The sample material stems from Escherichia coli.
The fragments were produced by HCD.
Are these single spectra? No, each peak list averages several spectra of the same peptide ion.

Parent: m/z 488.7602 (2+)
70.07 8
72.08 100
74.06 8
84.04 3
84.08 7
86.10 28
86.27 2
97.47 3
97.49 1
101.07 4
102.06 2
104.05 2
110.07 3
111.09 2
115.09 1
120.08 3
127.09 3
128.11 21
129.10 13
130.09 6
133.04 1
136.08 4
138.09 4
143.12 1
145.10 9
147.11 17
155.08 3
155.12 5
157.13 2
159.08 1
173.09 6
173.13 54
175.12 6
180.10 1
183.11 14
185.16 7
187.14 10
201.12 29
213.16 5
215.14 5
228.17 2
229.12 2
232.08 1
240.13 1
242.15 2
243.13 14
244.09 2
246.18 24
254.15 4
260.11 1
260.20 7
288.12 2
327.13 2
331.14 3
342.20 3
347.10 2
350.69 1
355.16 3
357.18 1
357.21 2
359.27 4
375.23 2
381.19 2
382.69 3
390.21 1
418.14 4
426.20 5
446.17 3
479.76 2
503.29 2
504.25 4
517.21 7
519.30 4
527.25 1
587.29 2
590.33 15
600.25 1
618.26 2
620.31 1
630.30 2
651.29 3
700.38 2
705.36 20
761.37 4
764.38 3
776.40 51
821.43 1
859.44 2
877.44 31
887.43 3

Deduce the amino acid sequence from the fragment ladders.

Taking the precursor at m/z 488.7602 with its charge of 2+, we get a neutral mass of 975.506 Da.

In the y series, reading runs from the C-terminus and begins at water plus a proton (19.018):
y1 147.11: +128.09 = K
y2 260.20: +113.09 = L/I
y3 359.27: +99.07 = V
y 519.30: +160.03 = tentatively C + G, order unknown
y 590.33: +71.03 = A
y 705.36: +115.03 = D
y 776.40: +71.04 = A
y 877.44: +101.04 = T
Gap from the last y ion to MH+: 99.07 = V

b ladder from the N-terminus, baseline proton = 1.007:
b2 201.12: +200.11 = tentatively L/I + S, or T + V, order unknown
b 618.26: +417.14 = a stretch that the mass alone does not identify
From the last b ion to the whole peptide (MH+ - H2O): 340.24 = a stretch that the mass alone does not identify

So far the sequence reads VTADA[160.03]VLK, with masses in place of the unread parts. Any L could be I.

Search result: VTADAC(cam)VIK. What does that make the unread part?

The gap of 160.03 is C(cam), calculated 160.031.
Total: 975.506 Da calculated, 975.506 Da from the precursor.

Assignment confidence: secure
Fragment ions: 72.08 (imm V); 173.13 (a2); 776.40 (y7); 877.44 (y8); 201.12 (b2); 86.10 (imm L/I); 705.36 (y6); 147.11 (y1); 590.33 (y5); 183.11 (b2-H2O); 129.10 (y1-H2O); 145.10 (int TA-CO); 74.06 (imm T); 185.16 (int VI-CO); 260.20 (y2); 84.08 (imm K-NH3); 173.09 (int TA); 130.09 (y1-NH3); 213.16 (int VI); 254.15 (b3-H2O); 418.14 (int ADAC(cam)); 519.30 (y4); 359.27 (y3); 446.17 (int DAC(cam)V); 331.14 (int AC(cam)V); 155.08 (int TA-H2O); 347.10 (int DAC(cam)); 618.26 (b6); 859.44 (y8-H2O); 288.12 (int TAD); 479.76 (precursor-H2O²⁺); 600.25 (b6-H2O); 232.08 (int AC(cam)); 260.11 (int C(cam)V); 133.04 (imm C(cam))